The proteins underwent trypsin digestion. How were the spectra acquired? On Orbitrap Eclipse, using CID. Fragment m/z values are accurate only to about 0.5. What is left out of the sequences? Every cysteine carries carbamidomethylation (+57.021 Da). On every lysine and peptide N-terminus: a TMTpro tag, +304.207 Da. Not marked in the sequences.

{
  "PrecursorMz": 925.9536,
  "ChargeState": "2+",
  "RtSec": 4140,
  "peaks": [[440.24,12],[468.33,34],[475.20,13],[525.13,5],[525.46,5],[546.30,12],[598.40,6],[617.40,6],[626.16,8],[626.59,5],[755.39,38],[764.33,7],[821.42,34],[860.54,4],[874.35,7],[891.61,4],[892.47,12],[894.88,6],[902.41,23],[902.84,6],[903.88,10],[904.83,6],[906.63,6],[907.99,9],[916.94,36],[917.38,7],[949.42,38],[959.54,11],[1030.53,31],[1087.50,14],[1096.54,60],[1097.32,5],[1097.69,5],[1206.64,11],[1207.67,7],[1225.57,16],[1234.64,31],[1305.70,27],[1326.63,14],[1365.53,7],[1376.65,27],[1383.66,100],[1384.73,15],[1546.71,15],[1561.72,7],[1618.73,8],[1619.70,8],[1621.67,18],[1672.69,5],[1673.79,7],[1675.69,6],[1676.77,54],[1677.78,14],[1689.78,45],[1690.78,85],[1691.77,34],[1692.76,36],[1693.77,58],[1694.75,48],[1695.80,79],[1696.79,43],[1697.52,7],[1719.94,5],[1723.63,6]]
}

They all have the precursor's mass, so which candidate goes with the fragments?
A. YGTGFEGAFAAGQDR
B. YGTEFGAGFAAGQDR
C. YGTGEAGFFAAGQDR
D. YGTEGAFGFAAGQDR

YGTEFGAGFAAGQDR (B).

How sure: 99%
Identified fragments: 440.24 a1 | 468.33 b1 | 475.20 y4 | 525.46 b2 | 546.30 y5 | 598.40 a3 | 617.40 y6 | 626.16 b3 | 755.39 b4 | 764.33 y7 | 821.42 y8 | 892.47 y9 | 902.41 b5 | 916.94 parent-H2O^2 | 949.42 y10 | 959.54 b6 | 1030.53 b7 | 1087.50 b8 | 1096.54 y11 | 1206.64 a9 | 1225.57 y12 | 1234.64 b9 | 1305.70 b10 | 1326.63 y13 | 1365.53 y14-H2O | 1376.65 b11 | 1383.66 y14 | 1384.73 y14+i | 1561.72 b13 | 1676.77 b14 | 1677.78 b14+i